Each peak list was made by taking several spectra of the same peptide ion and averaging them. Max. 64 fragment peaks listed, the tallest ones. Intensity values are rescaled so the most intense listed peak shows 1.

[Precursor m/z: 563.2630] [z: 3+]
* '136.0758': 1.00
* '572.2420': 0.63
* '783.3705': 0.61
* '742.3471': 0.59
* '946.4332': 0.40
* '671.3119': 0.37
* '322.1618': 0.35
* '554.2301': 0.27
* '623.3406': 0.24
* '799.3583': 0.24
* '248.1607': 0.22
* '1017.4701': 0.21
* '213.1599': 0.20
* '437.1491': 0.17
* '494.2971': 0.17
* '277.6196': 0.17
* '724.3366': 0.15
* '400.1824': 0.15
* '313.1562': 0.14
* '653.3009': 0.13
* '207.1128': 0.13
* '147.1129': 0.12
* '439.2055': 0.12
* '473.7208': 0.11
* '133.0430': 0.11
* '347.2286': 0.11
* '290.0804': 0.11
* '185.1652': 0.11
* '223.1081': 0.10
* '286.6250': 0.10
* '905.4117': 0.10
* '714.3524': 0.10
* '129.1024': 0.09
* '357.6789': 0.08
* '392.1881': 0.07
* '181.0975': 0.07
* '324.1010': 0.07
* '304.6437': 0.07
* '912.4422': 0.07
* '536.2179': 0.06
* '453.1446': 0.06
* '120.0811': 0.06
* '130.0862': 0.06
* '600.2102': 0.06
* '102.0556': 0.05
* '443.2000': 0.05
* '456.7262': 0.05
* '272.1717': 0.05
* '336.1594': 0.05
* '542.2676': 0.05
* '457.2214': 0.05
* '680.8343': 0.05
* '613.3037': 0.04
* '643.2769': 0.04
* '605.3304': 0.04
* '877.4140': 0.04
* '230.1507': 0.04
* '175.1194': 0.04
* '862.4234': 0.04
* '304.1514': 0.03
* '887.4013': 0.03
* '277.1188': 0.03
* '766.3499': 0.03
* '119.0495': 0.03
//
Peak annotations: y1 +K at 147.1129, y2 +T at 248.1607, y3 +V at 347.2286, y4 +F at 494.2971, y5 +E at 623.3406, y6 +C[Carbamidomethyl] at 783.3705, y6(2+) at 392.1881, y7 +Y at 946.4332, y7(2+) at 473.7208, y8 +A at 1017.4701, b5 at 572.2420, b5(2+) at 286.6250, b6 +V at 671.3119, b6(2+) at 336.1594, b7 +A at 742.3471, b8 +Y at 905.4117, y1-18 at 129.1024, y1-17 at 130.0862, y2-18 at 230.1507, y5-18 at 605.3304, y6-17 at 766.3499, b4-18 at 439.2055, b5-18 at 554.2301, b5-18(2+) at 277.6196, b6-18 at 653.3009, b7-18 at 724.3366, b8-18 at 887.4013, a1 at 102.0556, a7 at 714.3524, a8 at 877.4140, int(EF) at 277.1188, int(C[Carbamidomethyl]E) at 290.0804, int(YC[Carbamidomethyl]) at 324.1010, int(NDVA) at 400.1824, int(C[Carbamidomethyl]EF) at 437.1491, int(GRND) at 443.2000, int(YC[Carbamidomethyl]E) at 453.1446, int(C[Carbamidomethyl]EFV) at 536.2179, int(YC[Carbamidomethyl]EF) at 600.2102, imm(F) at 120.0811, imm(C(cam)) at 133.0430, imm(Y) at 136.0758
Assignment: EGRNDVAYC[Carbamidomethyl]EFVTK - 0.99
Elemental formula: C72H110N20O25S

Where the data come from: organism=Escherichia coli. The peptide ions were fragmented by HCD.